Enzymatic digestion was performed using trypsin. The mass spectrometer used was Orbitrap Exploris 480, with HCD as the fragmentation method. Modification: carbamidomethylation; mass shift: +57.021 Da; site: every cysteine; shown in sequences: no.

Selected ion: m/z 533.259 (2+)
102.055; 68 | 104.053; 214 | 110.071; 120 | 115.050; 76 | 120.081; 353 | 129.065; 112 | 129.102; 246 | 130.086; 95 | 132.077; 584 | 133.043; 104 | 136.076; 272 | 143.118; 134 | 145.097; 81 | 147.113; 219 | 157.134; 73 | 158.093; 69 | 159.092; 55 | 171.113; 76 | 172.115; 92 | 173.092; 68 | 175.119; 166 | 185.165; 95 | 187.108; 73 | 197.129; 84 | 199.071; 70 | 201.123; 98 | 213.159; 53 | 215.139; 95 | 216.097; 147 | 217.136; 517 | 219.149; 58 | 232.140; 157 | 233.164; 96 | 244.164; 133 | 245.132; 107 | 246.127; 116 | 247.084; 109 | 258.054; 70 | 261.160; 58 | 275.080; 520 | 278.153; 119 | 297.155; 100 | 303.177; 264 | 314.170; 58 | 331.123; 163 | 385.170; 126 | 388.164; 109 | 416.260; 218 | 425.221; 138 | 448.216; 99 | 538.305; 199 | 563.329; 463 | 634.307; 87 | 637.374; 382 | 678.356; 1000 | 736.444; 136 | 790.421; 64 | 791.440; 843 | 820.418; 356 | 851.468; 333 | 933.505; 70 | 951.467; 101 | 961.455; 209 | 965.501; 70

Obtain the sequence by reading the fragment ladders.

Precursor at m/z 533.259 and 2+, hence neutral mass 1064.503 Da.

y series, reading in from the C-terminus, initial value water plus a proton (19.018):
y1 175.119: +156.101 = R
y2 232.140: +57.021 = G
y3 303.177: +71.037 = A
y4 416.260: +113.083 = L/I
y5 563.329: +147.069 = F
y6 678.356: +115.027 = D
y7 791.440: +113.084 = L/I
y8 951.467: +160.027 = C(+57.02)
From: last y ion; to: whole peptide (MH+); difference: 114.04 = N

b-ion series, N-terminus onward, starting at 1.007 (a proton):
b2 275.080: +274.073 = a gap, perhaps C(+57.02) + N
b3 388.164: +113.084 = L/I

This spectrum was matched to NCLDFLAGR, which has a computed mass of 1064.507 Da. The steps do not tell L from I, so the letters chosen there are not shown by the ladders.

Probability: 99%
Annotated peaks:
y1	175.119
y2	232.140
y3	303.177
y4	416.260
y5	563.329
y6	678.356
y7	791.440
y8	951.467
b2	275.080
b3	388.164
y1-NH3	158.093
b2-NH3	258.054
a2	247.084
immonium F	120.081
immonium C(cam)	133.043
Looks chimeric with: TNDVVLFMK, charge 2, m/z 533.78; its peaks: y1 147.113, b2 216.097, y2 278.153, b3 331.123, y3 425.221, y4 538.305, y5 637.374, y6 736.444, y7 851.468